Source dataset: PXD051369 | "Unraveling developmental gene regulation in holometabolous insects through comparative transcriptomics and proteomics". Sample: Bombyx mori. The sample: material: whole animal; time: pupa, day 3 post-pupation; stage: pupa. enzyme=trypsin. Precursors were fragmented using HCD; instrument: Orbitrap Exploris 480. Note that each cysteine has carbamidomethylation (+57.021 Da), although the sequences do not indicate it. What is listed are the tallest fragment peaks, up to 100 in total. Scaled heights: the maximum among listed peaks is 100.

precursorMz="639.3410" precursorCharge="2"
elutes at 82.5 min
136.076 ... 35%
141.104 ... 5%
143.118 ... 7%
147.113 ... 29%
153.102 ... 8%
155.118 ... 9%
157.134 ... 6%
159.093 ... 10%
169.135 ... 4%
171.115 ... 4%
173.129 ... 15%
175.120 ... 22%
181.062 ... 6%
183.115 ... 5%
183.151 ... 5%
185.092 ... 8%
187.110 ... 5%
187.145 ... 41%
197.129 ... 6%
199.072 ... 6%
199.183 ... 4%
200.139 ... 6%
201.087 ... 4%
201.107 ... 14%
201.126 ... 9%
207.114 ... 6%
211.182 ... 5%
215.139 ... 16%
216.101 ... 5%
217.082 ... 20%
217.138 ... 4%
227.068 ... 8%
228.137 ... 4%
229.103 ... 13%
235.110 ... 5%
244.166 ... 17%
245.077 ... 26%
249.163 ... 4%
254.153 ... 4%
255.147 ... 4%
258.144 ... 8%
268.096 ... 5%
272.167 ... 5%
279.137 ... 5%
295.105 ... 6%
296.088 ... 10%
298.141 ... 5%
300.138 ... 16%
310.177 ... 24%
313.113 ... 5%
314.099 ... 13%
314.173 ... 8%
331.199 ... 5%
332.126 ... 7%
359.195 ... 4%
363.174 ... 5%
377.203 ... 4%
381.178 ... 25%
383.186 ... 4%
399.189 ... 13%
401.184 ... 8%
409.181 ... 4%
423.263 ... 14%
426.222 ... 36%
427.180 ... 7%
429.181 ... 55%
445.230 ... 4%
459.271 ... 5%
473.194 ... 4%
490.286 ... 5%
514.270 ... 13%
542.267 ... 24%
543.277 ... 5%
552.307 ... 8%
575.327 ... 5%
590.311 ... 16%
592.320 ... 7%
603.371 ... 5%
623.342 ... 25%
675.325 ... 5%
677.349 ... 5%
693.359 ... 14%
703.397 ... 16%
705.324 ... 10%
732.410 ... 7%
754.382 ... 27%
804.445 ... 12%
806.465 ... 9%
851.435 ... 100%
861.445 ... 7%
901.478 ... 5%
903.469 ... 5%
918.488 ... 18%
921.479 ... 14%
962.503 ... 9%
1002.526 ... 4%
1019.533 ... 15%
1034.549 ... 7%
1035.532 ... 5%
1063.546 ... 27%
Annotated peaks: {"175.120": "y1", "187.145": "a2", "197.129": "b2-18", "215.139": "b2", "377.203": "y3", "490.286": "y4", "603.371": "y5", "675.325": "b6", "732.410": "y6", "861.445": "y7", "901.478": "b8", "962.503": "y8", "1063.546": "y9"}
Proposed peptides:
#1 TITTEEIIAMR | 0.90
Precursor error: -1.8 ppm | Species: Bombyx mori | Precursor neutral mass: 1276.667 Da | Order not shown by the fragments: T1-I2, A9-M10
Further peaks fit a co-eluting peptide: SGLTNTLMNGLR/2 at m/z 638.84, with b3 258.144, b4 359.195, y4 459.271, y5 590.311, y6 703.397, y7 804.445, y8 918.488, y9 1019.533